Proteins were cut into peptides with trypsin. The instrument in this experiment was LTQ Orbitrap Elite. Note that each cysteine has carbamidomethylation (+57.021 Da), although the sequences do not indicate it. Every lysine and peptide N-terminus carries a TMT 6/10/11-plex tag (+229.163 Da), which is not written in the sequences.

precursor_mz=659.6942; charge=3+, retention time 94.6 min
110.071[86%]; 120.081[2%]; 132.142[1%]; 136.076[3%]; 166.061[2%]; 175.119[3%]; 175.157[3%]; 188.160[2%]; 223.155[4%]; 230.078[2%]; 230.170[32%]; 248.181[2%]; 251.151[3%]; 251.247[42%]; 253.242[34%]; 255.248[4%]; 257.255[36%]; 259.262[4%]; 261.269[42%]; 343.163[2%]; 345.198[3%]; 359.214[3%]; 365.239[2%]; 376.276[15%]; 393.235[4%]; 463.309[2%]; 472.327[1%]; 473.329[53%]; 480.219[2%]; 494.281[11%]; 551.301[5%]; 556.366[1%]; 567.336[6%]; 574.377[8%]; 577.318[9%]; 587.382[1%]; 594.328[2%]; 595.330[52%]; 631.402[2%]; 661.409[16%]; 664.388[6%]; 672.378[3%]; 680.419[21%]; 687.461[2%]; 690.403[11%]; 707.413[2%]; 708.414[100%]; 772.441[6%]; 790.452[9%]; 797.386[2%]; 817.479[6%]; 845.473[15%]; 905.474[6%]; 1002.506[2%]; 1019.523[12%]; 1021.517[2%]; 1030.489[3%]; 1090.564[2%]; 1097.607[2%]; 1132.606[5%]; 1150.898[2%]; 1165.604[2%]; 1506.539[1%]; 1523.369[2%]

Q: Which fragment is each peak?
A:
- 376.276: y1
- 473.329: y2
- 574.377: y3
- 661.409: y4
- 790.452: y5
- 905.474: y6
- 1019.523: y7
- 1132.606: y8
- 393.235: b1
- 494.281: b2
- 595.330: b3
- 708.414: b4
- 845.473: b5
- 556.366: y3-H2O
- 772.441: y5-H2O
- 577.318: b3-H2O
- 690.403: b4-H2O
- 365.239: a1
- 567.336: a3
- 680.419: a4
- 817.479: a5
- 223.155: internal-LH-CO
- 230.078: internal-ND
- 251.151: internal-LH
- 343.163: internal-LND
- 480.219: internal-HLND
- 110.071: immonium H
- 136.076: immonium Y
- 230.170: cleaved tag

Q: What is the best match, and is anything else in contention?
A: YTTLHLNDESTPK
Conf.: confident, 99%
Runners-up: none found

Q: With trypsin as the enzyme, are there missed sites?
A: Zero missed sites.

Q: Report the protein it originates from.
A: CYRIA/CYRIB Rac1 binding domain-containing protein (MGAL_10B050588, A0A8B6FTK4), residues 306 to 318.